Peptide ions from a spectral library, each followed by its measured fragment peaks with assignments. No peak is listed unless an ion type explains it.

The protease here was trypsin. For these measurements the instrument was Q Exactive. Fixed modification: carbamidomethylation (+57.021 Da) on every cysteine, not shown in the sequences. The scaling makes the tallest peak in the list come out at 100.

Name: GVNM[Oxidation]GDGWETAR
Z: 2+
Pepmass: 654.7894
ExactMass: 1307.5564
x: [157.098,175.119,246.157,271.141,347.204,476.249,662.326,719.348,834.373,891.397,974.441]
I: [33,57,16,34,33,44,24,77,27,100,22]
annotation: ["b2","y1","y2","b3","y3","y4","y5","y6","y7","y8","y9-CH4SO"]
Conf.: 99%

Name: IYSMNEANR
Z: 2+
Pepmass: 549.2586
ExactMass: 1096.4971
x: [158.093,175.119,223.108,244.093,249.160,251.103,272.135,277.155,289.162,346.179,360.199,364.188,489.239,586.262,603.285,734.326,803.343,804.329,821.358,966.413,967.401,984.423]
I: [4,18,4,4,52,4,3,12,3,3,11,5,5,4,18,16,3,5,100,4,3,29]
annotation: ["y1-NH3","y1","int YS-CO","int NE","a2","int YS","y2-NH3","b2","y2","b3-H2O","y3","b3","y4","y5-NH3","y5","y6","y7-H2O","y7-NH3","y7","y8-H2O","y8-NH3","y8"]
Conf.: 99%